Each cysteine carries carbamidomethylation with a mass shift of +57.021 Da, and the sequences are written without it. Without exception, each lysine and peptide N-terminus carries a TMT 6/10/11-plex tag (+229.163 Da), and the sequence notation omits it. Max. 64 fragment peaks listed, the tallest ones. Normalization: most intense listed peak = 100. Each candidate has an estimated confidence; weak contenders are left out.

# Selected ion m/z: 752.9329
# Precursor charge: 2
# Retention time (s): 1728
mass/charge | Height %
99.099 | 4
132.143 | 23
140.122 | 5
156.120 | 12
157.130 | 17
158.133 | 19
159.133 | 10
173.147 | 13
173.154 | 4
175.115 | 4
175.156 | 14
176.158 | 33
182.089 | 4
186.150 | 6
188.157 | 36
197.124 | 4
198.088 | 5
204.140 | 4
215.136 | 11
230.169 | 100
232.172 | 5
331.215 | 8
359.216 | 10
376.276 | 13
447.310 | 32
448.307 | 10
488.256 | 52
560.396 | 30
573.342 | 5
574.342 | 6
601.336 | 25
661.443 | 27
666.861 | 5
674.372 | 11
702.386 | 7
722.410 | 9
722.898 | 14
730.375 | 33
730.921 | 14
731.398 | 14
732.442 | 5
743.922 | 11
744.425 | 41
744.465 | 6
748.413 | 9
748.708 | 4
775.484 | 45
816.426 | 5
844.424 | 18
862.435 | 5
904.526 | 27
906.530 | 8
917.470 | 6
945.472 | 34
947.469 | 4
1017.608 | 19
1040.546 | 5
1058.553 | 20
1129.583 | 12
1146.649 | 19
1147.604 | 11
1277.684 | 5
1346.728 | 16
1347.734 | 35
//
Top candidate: EELENTIAK
Est. probability: 99%
Also possible: none found
Chemical formula: C60[13C]8H115N13[15N]2O22 | Calculated monoisotopic mass: 1503.8550 Da | Precursor mass error: -2.5 ppm | Cleavages seen: 8 of 8 | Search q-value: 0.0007 | Neutral mass: 1503.851 Da
Explained peaks: 230.17: intact tag; 488.26: b2; 775.48: y5; 744.43: precursor-NH3²⁺; 945.47: b6; 730.38: b4; 447.31: y2; 560.40: y3; 904.53: y6; 661.44: y4; 601.34: b3; 1058.55: b7; 1146.65: y8; 1017.61: y7; 844.42: b5; 376.28: y1; 1129.58: b8; 743.92: precursor-H2O²⁺; 215.14: int(TI); 359.22: b1; 331.22: a1; 702.39: a4; 917.47: a6; 816.43: a5; 573.34: a3; 1040.55: b7-H2O

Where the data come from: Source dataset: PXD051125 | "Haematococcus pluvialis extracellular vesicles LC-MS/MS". Sample details: organism: Haematococcus pluvialis; material: extracellular vesicles from culture medium; treatment: high light (350 µmol/m2/s) and sodium acetate (45 mM) stress; extract: exosome protein extraction kit, tryptic peptides; method: TMT labelling, HPLC fractionation, LC-MS/MS. Protein cleavage by trypsin.